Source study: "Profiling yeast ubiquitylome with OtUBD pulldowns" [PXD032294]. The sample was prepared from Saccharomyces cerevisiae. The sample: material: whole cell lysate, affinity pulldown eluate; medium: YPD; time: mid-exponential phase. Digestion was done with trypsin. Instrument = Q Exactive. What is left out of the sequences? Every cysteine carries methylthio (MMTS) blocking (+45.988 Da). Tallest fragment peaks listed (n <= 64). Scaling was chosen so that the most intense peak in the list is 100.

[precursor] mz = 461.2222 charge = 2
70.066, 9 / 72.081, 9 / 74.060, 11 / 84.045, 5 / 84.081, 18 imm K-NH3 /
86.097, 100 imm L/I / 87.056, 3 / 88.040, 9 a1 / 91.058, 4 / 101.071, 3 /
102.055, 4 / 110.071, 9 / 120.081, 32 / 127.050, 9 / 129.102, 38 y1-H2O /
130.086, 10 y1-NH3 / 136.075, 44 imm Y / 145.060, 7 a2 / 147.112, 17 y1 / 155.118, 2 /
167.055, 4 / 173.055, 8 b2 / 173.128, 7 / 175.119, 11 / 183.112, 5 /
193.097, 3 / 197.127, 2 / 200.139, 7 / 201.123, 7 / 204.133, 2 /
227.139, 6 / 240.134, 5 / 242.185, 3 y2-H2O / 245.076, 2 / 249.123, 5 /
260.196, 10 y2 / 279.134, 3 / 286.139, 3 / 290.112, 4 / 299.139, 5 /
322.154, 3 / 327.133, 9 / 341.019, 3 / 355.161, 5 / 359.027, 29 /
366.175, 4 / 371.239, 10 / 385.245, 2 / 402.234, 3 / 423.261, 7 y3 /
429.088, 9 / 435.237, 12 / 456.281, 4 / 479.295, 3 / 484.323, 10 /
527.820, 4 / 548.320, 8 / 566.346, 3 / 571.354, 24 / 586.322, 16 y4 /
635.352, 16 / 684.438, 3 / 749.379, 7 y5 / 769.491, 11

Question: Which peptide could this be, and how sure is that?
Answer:
#1 DGYYYLK [99%]